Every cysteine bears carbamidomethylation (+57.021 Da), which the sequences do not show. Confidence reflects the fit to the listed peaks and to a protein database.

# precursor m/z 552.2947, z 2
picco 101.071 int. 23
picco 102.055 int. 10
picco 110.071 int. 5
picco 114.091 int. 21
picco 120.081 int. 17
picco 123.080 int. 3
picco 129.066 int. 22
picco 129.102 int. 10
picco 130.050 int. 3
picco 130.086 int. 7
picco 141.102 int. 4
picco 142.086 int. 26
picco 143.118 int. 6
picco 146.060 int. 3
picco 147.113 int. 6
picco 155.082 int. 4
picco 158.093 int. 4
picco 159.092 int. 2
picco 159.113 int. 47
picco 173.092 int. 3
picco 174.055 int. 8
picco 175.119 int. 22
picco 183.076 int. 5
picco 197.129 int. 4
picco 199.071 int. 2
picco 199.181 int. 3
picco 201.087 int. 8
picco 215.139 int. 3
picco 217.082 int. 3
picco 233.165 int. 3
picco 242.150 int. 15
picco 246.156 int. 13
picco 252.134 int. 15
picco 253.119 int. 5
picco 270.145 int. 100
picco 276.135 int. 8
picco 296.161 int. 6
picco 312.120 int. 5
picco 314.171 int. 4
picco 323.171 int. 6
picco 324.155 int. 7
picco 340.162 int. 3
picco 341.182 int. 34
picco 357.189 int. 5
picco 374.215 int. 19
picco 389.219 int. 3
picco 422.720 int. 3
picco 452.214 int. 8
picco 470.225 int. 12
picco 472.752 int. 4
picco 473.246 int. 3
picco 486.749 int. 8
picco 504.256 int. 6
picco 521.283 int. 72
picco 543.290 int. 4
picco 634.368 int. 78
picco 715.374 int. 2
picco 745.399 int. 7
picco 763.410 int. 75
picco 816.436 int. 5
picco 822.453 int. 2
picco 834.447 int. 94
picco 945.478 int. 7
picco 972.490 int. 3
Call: [Formyl]-LQAEIFQAR
Probability: 0.65
Fragment annotation:
m/z 175.119: y1
m/z 246.156: y2
m/z 374.215: y3
m/z 521.283: y4
m/z 634.368: y5
m/z 763.410: y6
m/z 834.447: y7
m/z 142.086: b1
m/z 270.145: b2
m/z 341.182: b3
m/z 470.225: b4
m/z 158.093: y1-NH3
m/z 357.189: y3-NH3
m/z 504.256: y4-NH3
m/z 745.399: y6-H2O
m/z 816.436: y7-H2O
m/z 945.478: y8-NH3
m/z 472.752: y8-H2O^2+
m/z 473.246: y8-NH3^2+
m/z 252.134: b2-H2O
m/z 253.119: b2-NH3
m/z 323.171: b3-H2O
m/z 324.155: b3-NH3
m/z 452.214: b4-H2O
m/z 114.091: a1
m/z 242.150: a2
m/z 543.290: p-H2O^2+
m/z 173.092: int AE-CO
m/z 183.076: int AE-H2O
m/z 201.087: int AE
m/z 276.135: int FQ
m/z 296.161: int AEI-H2O
m/z 314.171: int AEI
m/z 389.219: int IFQ
m/z 101.071: Q immonium
m/z 102.055: E immonium
m/z 120.081: F immonium

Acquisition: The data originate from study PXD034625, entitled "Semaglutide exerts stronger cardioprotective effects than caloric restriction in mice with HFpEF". Sample from Mus musculus. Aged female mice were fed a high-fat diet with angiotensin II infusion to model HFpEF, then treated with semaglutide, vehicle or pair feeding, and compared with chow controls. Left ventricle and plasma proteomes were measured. The sample: material: blood plasma. Digestion enzyme: trypsin. For these spectra the fragmentation method was HCD.